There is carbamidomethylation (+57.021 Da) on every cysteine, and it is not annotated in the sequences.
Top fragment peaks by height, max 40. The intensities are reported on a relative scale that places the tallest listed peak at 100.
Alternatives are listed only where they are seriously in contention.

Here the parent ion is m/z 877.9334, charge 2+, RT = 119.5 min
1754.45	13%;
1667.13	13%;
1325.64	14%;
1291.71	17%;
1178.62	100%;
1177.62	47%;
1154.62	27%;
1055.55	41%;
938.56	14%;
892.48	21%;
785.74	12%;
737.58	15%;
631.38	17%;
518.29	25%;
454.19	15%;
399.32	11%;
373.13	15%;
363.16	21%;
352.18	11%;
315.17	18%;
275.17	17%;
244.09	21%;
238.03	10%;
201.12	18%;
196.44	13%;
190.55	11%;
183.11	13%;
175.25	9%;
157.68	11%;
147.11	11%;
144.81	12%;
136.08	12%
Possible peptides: {"EVNEEVYNFLATAGAK": "90%"}
Chemical formula: C78H119N19O27; Precursor mass error: -0.0 ppm; Backbone bonds with an ion: 7 of 15; Source protein: Aconitate hydratase, mitochondrial (ACO2, A0A671VX76); Protein positions: 199-214; Protein's organism: Sparus aurata; Residues the ladder does not order: E1-E5, N8-F9, A11-A13, G14-A15
Matched peaks: y1 at 147.11, y3 at 275.17, y6 at 518.29, y7 at 631.38, y9 at 892.48, y10 at 1055.55, y11 at 1154.62, b4-H2O at 454.19, a2 at 201.12, a3 at 315.17, int. NEE at 373.13, immonium Y at 136.08

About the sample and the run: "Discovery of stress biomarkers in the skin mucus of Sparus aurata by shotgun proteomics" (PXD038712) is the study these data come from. The specimen is from Sparus aurata. Sample conditions: material: skin mucus; treatment: hypoxia. Digestion of the proteins employed trypsin. Recorded on Q Exactive.